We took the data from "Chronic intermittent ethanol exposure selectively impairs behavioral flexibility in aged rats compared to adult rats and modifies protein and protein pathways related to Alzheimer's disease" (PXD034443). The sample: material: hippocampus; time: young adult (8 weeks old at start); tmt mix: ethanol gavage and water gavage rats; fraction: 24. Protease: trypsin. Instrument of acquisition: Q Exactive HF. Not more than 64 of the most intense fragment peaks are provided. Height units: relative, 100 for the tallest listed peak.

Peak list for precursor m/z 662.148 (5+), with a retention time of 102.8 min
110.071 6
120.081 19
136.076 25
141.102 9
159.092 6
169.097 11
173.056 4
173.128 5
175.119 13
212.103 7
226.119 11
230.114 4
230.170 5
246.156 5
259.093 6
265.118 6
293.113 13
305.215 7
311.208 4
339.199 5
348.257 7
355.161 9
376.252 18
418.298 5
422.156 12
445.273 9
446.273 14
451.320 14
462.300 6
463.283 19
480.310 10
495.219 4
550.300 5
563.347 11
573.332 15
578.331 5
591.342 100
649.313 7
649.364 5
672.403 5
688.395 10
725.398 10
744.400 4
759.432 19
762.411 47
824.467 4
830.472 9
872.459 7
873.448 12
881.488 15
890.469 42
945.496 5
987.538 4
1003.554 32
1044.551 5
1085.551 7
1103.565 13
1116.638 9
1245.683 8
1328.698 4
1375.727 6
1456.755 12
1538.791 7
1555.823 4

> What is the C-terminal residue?
R = arginine.

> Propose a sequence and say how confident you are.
{"[TMTpro]-ASQPAADGTPAGLGATVYEEILQTSQSIAR": "99%"}

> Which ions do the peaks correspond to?
Imm-Y 136.076, internal PA-28 141.102, internal PA 169.097, internal DG 173.056, y(1) 175.119, internal QT-18 212.103, internal QP 226.119, internal QT 230.114, y(2) 246.156, internal EE 259.093, internal YE-28 265.118, internal YE 293.113, cleaved tag 305.215, a(1) 348.257, internal PAAD 355.161, b(1) 376.252, internal YEE 422.156, b(2)-18 445.273, y(4) 446.273, b(2) 463.283, a(3) 563.347, b(3)-18 573.332, b(3) 591.342, b(4) 688.395, y(7)-18 744.400, b(5) 759.432, y(7) 762.411, b(6) 830.472, y(8)-18 872.459, y(8)-17 873.448, y(8) 890.469, b(7) 945.496, y(9) 1003.554, b(9)-18 1085.551, b(9) 1103.565, y(10) 1116.638, y(11) 1245.683

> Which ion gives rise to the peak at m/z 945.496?
Ion b(7) is the peak at m/z 945.496: the first 7 residues (ASQPAAD), charge 1+.